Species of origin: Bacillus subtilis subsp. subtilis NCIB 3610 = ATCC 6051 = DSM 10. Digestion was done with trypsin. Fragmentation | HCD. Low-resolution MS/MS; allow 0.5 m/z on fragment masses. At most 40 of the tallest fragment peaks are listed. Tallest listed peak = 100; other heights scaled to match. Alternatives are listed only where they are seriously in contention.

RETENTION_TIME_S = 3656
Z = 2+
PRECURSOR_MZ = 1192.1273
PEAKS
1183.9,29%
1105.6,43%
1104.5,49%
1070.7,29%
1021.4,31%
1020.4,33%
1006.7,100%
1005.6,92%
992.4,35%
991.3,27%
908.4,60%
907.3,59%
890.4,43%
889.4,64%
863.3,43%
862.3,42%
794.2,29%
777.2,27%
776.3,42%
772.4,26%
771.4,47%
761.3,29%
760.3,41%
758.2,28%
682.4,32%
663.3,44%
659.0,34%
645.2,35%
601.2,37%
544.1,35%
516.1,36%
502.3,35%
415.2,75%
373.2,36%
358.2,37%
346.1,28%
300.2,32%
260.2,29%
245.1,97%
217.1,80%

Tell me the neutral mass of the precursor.
That works out to 2382.240 Da: (m/z − 1.00728) × 2.

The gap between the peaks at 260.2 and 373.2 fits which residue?
The distance between the peaks is 113.0, which fits the residue mass of leucine or isoleucine (L/I), 113.1.

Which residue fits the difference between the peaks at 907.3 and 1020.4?
Spacing 113.1 -> leucine or isoleucine (L/I), residue mass 113.1.

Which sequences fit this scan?
MLLGEDTFLPC(+57.02)TPHGIVELLK (very strong)

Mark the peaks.
217.1 → a2
245.1 → b2
260.2 → y2
358.2 → b3
373.2 → y3
415.2 → b4
502.3 → y4
544.1 → b5
682.4 → y12(2+)
760.3 → b7
771.4 → y7
772.4 → y7 13C
889.4 → b8-H2O
890.4 → b8-H2O 13C
907.3 → b8
908.4 → y8
992.4 → a9
1005.6 → y9
1020.4 → b9
1183.9 → parent-NH3(2+)

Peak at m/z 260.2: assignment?
The identity of the m/z 260.2 peak is y2: the last 2 residues (LK), charge 1+.

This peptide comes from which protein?
Bifunctional protein FolD (folD, P54382), residues 130 to 150.

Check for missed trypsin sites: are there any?
No.

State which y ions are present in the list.
y2, y3, y4, y7, y8, y9 and y12.